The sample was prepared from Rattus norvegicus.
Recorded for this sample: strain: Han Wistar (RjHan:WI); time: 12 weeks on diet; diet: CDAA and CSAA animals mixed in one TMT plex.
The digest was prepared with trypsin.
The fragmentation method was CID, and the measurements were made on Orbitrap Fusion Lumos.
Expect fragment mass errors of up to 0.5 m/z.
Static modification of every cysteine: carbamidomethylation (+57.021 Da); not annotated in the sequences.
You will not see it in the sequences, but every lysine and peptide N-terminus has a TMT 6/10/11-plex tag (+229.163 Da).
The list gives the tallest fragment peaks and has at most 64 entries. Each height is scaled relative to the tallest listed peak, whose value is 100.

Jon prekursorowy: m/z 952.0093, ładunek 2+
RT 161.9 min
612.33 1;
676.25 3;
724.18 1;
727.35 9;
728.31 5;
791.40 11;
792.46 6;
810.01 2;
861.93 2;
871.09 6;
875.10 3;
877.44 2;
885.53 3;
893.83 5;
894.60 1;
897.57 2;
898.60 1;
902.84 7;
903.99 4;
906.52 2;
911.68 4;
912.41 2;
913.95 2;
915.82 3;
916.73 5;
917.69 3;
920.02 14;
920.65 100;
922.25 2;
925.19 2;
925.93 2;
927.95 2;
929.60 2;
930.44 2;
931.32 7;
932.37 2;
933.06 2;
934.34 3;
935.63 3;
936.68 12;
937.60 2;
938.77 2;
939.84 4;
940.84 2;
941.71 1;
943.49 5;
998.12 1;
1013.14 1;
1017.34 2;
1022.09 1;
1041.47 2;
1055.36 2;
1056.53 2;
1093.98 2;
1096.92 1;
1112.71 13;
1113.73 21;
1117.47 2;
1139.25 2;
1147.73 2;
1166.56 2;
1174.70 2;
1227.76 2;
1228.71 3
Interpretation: AM[+15.9949]VEN[+0.9840]GGLVTSNPLRV
Match probability: 60%
Observed mass: 1902.004 Da
Peak assignments: y11 1112.71; b5 791.40; b5 isotope 792.46; y8 885.53; b4 676.25